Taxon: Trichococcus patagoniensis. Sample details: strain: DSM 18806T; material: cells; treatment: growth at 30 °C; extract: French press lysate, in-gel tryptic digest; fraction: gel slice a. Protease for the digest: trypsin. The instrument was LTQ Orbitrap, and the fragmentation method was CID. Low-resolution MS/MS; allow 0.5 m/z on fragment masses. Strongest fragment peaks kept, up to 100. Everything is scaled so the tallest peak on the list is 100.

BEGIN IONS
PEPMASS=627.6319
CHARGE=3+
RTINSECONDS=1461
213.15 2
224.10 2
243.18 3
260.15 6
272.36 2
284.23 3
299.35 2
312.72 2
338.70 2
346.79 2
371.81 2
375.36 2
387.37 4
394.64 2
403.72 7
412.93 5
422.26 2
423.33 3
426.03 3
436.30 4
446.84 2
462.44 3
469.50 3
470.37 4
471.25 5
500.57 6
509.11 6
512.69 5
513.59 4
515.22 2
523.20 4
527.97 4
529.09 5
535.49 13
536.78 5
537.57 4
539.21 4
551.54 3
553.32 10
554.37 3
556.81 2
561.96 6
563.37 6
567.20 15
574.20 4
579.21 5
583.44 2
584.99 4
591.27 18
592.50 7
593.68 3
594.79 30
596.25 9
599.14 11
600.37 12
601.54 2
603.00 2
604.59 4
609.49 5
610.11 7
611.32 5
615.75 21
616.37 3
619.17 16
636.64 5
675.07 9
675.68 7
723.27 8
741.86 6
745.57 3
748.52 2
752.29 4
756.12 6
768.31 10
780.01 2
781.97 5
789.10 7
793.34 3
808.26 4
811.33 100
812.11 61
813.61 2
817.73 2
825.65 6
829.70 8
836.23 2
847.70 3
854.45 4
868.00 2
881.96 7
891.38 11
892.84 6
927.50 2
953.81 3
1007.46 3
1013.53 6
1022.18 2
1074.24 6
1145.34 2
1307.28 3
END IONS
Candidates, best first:
  VC[+57.0215]SGEFKPGMDVYVHR - very high
Modifications: carbamidomethylation on C2; Calculated monoisotopic mass: 1879.8709 Da; Mass error: +1.6 ppm; Protein match: Peptide chain release factor 3 (prfC, A0A2T5IQZ9); Location: 320-335; Taxon: Trichococcus patagoniensis; Precursor neutral mass: 1879.874 Da; Order taken from the database: G4-E5, F6-K7, P8-V12, Y13-R16
Identified fragments:
- 260.15: b2
- 535.49: y14-H2O+++
- 574.20: y4
- 594.79: y15+++
- 596.25: b11-NH3++ or b11-H2O++
- 675.07: y11++
- 768.31: y13++
- 808.26: b7
- 811.33: y14++
- 891.38: y15++